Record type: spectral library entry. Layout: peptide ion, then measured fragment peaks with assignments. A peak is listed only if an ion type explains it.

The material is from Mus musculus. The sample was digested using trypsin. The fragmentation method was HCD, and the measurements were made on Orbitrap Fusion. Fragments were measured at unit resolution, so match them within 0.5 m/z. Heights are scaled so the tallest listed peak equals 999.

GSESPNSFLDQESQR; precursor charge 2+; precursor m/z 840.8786
661.06 (999) = y11²⁺
1320.64 (595) = y11
762.42 (580) = y6
875.52 (555) = y7
1321.68 (475) = y11 M+1
1109.57 (380) = y9
1022.54 (351) = y8
647.39 (345) = y5
704.66 (322) = y12²⁺
652.09 (304) = y11-H2O²⁺
876.52 (288) = y7 M+1
1023.50 (280) = y8 M+1
1110.54 (265) = y9 M+1
763.39 (259) = y6 M+1
390.28 (217) = y3
175.11 (209) = y1
256.11 (207) = b3-H2O
1223.58 (202) = y10
519.27 (196) = y4
343.19 (173) = b4-H2O
648.36 (169) = y5 M+1
1224.62 (132) = y10 M+1
361.20 (128) = b4
145.10 (124) = b2
274.11 (101) = b3
373.23 (92) = y3-NH3
1407.69 (74) = y12
1303.66 (72) = y11-NH3
Confidence: 99%

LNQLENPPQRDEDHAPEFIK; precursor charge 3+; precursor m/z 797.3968
840.08 (999) = y14²⁺
961.70 (687) = y16²⁺
1018.19 (542) = y17²⁺
897.19 (439) = y15²⁺
129.14 (391) = y1-H2O
1082.41 (333) = y18²⁺
356.19 (299) = b3
633.29 (255) = y5
879.51 (194) = b15²⁺
407.25 (179) = y3
147.09 (176) = y1
228.14 (171) = b2
243.10 (168) = y2-NH3
469.35 (150) = b4
1138.99 (147) = y19²⁺
543.49 (147) = y9²⁺
1122.79 (133) = b19²⁺
339.20 (121) = b3-NH3
Confidence: 99%

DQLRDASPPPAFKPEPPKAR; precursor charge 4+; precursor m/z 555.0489
668.11 (999) = y12²⁺
619.57 (868) = y11²⁺
786.42 (704) = b7
445.92 (441) = y12³⁺
794.50 (440) = y7
478.13 (383) = y13³⁺
768.46 (340) = b7-H2O
787.40 (282) = b7 M+1
568.39 (227) = y5
716.72 (224) = y13²⁺
658.93 (161) = y18³⁺ or y12-H2O²⁺
284.78 (139) = y5²⁺
442.41 (129) = b8²⁺
413.38 (128) = y11³⁺
433.47 (107) = b8-H2O²⁺
513.39 (101) = b4
569.35 (91) = y5 M+1
244.12 (69) = b2
175.15 (62) = y1
393.95 (59) = b7²⁺
157.12 (52) = y1-H2O
227.16 (48) = b2-NH3
1069.70 (22) = y9
825.67 (21) = b15²⁺
980.36 (20) = b9
1237.74 (18) = y11
1070.69 (15) = y9 M+1
1238.71 (12) = y11 M+1
1140.73 (10) = y10
Confidence: 99%

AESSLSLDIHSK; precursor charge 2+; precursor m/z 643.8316
799.51 (999) = y7
201.15 (822) = b2
1086.63 (645) = y10
173.14 (638) = a2
129.15 (585) = y1-H2O
800.49 (493) = y7 M+1
634.70 (466) = precursor-H2O²⁺
1087.61 (445) = y10 M+1
912.58 (386) = y8
599.45 (377) = y5
371.27 (373) = y3
357.20 (289) = b4-H2O
712.43 (288) = y6
484.34 (250) = y4
999.61 (244) = y9
913.53 (242) = y8 M+1
270.16 (223) = b3-H2O
288.18 (197) = b3
234.18 (191) = y2
460.30 (185) = a5
488.25 (172) = b5
147.13 (170) = y1
1000.63 (165) = y9 M+1
543.75 (150) = y10²⁺
456.97 (143) = y8²⁺
Confidence: 99%

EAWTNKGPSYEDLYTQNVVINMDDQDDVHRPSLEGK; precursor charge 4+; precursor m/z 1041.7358
1034.80 (999) = y18²⁺
985.28 (530) = y17²⁺
1141.32 (480) = y20²⁺
1255.89 (408) = y22²⁺
928.73 (375) = y16²⁺
1084.33 (339) = y19²⁺
689.98 (206) = b12²⁺
1205.38 (203) = y21²⁺
1049.30 (174) = b18²⁺
1337.48 (173) = y23²⁺
136.14 (152) = imm. Y
159.09 (151) = imm. W
1188.40 (107) = y31³⁺
630.40 (101) = y6
999.82 (90) = b17²⁺
871.69 (89) = y15²⁺
786.54 (76) = y7
748.52 (70) = y13²⁺
1378.60 (62) = b12
387.21 (49) = b3
1379.60 (49) = b12 M+1
631.37 (45) = y6 M+1
470.31 (41) = b4-H2O
488.30 (40) = b4
369.20 (38) = b3-H2O
187.12 (37) = y2-NH3
129.09 (37) = y1-H2O
Confidence: 99%